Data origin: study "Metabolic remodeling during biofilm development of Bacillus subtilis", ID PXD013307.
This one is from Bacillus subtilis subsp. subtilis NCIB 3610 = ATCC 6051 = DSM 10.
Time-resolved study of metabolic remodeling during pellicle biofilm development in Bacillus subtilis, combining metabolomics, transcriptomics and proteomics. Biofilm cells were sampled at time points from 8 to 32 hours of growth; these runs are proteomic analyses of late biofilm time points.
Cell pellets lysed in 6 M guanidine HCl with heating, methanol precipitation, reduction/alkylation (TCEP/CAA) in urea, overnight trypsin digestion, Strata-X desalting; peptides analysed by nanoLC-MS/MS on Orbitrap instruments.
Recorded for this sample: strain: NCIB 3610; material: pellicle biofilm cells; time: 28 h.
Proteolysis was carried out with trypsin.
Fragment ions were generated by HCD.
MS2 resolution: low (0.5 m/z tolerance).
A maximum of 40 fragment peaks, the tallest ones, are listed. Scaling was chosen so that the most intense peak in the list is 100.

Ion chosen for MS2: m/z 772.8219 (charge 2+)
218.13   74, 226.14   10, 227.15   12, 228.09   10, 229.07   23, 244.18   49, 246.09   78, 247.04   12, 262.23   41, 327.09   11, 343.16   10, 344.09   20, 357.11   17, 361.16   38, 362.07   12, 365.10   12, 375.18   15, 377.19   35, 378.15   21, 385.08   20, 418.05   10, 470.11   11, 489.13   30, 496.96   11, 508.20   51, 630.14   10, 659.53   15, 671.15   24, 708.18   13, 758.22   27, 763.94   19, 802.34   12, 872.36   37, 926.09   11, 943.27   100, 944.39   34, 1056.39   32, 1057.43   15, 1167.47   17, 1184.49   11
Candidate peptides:
  NMDQIANSYMDDK | secure, 99%
Chemical formula: C62H97N17O25S2 | Calculated mass: 1543.6283 Da | Explained intensity: 72% | Backbone bonds with an ion: 10 of 12 | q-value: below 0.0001 | From protein: Alkaline phosphatase 4 (phoA, P19406) | Position in protein: 174-186 | Species: Bacillus subtilis | Neutral mass: 1543.629 Da | Residues the ladder does not order: N1-M2, D12-K13
Marked peaks: [(218.13, "a2"), (229.07, "b2-NH3"), (246.09, "b2"), (262.23, "y2"), (343.16, "b3-H2O"), (344.09, "b3-NH3"), (361.16, "b3"), (362.07, "b3 13C"), (377.19, "y3"), (489.13, "b4"), (508.20, "y4"), (671.15, "y5"), (758.22, "y6"), (763.94, "precursor-H2O++"), (872.36, "y7"), (943.27, "y8"), (944.39, "y8 13C"), (1056.39, "y9"), (1057.43, "y9 13C"), (1167.47, "y10-NH3"), (1184.49, "y10")]